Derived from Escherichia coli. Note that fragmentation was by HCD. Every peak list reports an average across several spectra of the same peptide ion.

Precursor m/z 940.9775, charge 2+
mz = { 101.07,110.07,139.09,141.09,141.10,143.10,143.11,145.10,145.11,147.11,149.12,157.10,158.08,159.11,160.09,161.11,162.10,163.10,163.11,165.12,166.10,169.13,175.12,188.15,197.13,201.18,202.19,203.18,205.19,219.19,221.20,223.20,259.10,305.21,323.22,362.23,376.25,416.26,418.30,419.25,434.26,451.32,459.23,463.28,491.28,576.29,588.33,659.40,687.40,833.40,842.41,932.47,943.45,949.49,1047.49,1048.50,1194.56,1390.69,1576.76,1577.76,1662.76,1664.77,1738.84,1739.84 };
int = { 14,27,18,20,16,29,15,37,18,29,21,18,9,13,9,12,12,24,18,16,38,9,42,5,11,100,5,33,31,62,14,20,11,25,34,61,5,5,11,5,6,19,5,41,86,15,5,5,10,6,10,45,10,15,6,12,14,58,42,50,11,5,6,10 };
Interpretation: (itraq8)-GEPVFDVQEC(cam)QIR [99%]
Molecular formula: C74[13C]7H129N22[15N]O26S | Backbone bonds with an ion: 10 of 12 | From protein: DNA-directed RNA polymerase subunit beta (rpoB, P0A8V2) | Residues: 76-88 | Stretches of unproven order: Q8-E9, Q11-I12
Interpreted peaks:
Imm-Q: 101.07
y1: 175.12
whole tag: 305.21
b1: 362.23
y3: 416.26
internal PVFD: 459.23
a2: 463.28
b2: 491.28
y4: 576.29
b3: 588.33
a4: 659.40
b4: 687.40
y6: 833.40
y7: 932.47
b6: 949.49
y8: 1047.49
y9: 1194.56
y11: 1390.69
b11-17: 1576.76
b11-17 isotope: 1577.76